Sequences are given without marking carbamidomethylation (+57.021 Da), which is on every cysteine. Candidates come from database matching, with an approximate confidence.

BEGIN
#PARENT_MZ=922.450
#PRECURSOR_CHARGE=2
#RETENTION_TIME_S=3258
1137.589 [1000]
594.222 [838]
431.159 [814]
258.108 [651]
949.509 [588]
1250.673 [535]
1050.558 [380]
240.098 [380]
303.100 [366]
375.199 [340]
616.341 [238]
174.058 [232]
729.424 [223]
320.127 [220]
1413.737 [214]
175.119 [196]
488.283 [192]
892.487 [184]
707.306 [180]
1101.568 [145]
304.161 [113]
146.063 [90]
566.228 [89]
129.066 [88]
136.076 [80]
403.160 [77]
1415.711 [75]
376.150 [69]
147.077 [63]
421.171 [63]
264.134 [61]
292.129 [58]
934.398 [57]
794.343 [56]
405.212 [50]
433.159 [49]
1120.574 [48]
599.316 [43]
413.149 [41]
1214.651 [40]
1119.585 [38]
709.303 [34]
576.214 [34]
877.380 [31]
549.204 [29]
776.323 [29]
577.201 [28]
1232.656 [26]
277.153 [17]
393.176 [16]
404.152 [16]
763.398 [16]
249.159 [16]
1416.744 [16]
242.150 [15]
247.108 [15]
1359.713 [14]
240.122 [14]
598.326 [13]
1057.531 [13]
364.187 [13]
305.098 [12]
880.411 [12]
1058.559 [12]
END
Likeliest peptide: [Acetyl]-MEQYLSTGYLQIAER (prob. 0.99)
Chemical formula: C81H126N20O27S; Matched intensity: 90%; From protein: Dysbindin (DTNBP1, Q96EV8); Position in protein: 207-221; Organism: Homo sapiens; Neutral mass: 1842.885 Da
Annotation: 175.119 y1 | 304.161 y2 | 375.199 y3 | 488.283 y4 | 616.341 y5 | 729.424 y6 | 892.487 y7 | 949.509 y8 | 1050.558 y9 | 1137.589 y10 | 1250.673 y11 | 1413.737 y12 | 174.058 b1 | 303.100 b2 | 431.159 b3 | 594.222 b4 | 707.306 b5 | 794.343 b6 | 598.326 y5-H2O | 599.316 y5-NH3 | 1119.585 y10-H2O | 1232.656 y11-H2O | 413.149 b3-H2O | 576.214 b4-H2O | 577.201 b4-NH3 | 776.323 b6-H2O | 877.380 b7-H2O | 934.398 b8-H2O | 146.063 a1 | 403.160 a3 | 566.228 a4 | 240.098 EQ-H2O internal | 242.150 LQ internal | 249.159 YL-CO internal | 258.108 EQ internal | 264.134 QY-CO internal | 277.153 YL internal | 292.129 QY internal | 364.187 YLS internal | 405.212 QYL internal | 421.171 EQY internal | 136.076 imm(Y)

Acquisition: Sampled organism(s): Homo sapiens. MS/MS fragmentation: HCD.